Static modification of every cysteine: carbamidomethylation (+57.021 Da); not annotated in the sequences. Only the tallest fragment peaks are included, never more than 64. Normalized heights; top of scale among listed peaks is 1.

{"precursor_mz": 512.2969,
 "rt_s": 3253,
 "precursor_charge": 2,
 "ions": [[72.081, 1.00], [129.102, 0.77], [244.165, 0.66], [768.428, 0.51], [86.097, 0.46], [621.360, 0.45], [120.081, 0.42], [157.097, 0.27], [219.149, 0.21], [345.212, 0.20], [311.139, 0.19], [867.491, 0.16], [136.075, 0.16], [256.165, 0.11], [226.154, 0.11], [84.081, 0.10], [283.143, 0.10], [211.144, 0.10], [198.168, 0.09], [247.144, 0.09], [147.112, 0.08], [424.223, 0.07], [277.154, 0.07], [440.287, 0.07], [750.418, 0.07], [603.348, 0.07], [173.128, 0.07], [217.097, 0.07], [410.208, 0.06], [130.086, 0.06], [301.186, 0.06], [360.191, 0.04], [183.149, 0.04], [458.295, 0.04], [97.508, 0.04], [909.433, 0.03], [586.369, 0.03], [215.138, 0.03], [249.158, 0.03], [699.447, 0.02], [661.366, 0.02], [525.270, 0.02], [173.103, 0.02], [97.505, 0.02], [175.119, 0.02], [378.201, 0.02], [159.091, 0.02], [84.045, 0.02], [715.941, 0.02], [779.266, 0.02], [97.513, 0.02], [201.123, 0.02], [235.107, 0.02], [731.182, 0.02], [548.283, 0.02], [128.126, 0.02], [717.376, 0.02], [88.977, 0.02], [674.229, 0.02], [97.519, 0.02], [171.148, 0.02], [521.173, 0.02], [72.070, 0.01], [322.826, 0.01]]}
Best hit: GVVFYLTPK 0.99
PTMs: none; Share of listed intensity explained: 88%; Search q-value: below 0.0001; Precursor neutral mass: 1022.579 Da
Assigned peaks:
147.112 → y1 +K
244.165 → y2 +P
345.212 → y3 +T
458.295 → y4 +L
621.360 → y5 +Y
768.428 → y6 +F
867.491 → y7 +V
157.097 → b2 +GV
256.165 → b3 +V
130.086 → y1-NH3
226.154 → y2-H2O
440.287 → y4-H2O
603.348 → y5-H2O
750.418 → y6-H2O
548.283 → b5-H2O
661.366 → b6-H2O
129.102 → a2
215.138 → internal-LT
219.149 → internal-VF-CO
247.144 → internal-VF
249.158 → internal-YL-CO
277.154 → internal-YL
283.143 → internal-FY-CO
311.139 → internal-FY
360.191 → internal-YLT-H2O
378.201 → internal-YLT
410.208 → internal-VFY
424.223 → internal-FYL
525.270 → internal-FYLT
72.081 → immonium V
84.081 → immonium K-NH3
86.097 → immonium L/I
120.081 → immonium F
136.075 → immonium Y

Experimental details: Source organism: Schistosoma mansoni. Reanalysis of shotgun proteomics data from dissected esophageal fragments of adult Schistosoma mansoni worms, aimed at characterising esophageal gland proteins (such as MEG proteins) as potential vaccine antigens. The original design compared esophageal fragments with the posterior male body as a reference proteome. Sample details: material: esophageal fragment of adult worm; time: adult, 45 days after mouse infection. The protein sample was treated with trypsin for digestion. The mass spectrometer used for acquisition was Q Exactive HF.